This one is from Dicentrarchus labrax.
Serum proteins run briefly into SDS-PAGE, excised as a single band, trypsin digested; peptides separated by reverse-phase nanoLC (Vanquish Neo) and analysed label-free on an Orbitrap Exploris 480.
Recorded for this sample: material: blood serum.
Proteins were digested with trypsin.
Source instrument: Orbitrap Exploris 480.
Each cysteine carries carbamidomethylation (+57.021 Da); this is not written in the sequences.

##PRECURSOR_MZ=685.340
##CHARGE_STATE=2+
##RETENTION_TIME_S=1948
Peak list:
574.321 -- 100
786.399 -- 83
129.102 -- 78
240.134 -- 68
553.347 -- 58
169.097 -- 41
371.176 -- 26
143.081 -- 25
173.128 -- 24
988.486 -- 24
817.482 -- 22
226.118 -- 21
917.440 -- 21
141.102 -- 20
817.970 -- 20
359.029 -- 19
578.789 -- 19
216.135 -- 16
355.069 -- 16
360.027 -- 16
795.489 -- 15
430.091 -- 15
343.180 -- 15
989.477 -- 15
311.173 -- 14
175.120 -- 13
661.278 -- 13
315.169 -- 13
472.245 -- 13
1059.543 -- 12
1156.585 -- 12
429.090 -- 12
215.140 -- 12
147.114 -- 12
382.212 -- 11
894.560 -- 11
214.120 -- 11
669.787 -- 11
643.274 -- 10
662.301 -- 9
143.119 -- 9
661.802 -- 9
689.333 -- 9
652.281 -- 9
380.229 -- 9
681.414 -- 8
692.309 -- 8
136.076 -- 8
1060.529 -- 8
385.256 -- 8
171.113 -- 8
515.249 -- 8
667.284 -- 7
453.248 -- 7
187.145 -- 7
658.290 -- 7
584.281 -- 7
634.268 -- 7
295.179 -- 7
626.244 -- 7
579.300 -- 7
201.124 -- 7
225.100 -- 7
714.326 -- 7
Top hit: AAAPAAMPDPGATTK, probability 99%
Modifications: none
Formula: C58H96N16O20S
Calculated monoisotopic mass: 1368.6708 Da
Matched intensity: 48%
Bond coverage: 9 of 14
Species: Dicentrarchus labrax
Neutral mass: 1368.665 Da
Marked peaks: y1 +K 147.114; y6 574.321; y7 +D 689.333; y8 +P 786.399; y9 +M 917.440; y10 +A 988.486; y12 +PA 1156.585; y12++ 578.789; b2 +AA 143.081; b3 +A 214.120; b4 +P 311.173; b5 +A 382.212; b6 +A 453.248; b7 +M 584.281; y1-H2O 129.102; internal-PGA 226.118; internal-AAP 240.134; internal-PAAM 371.176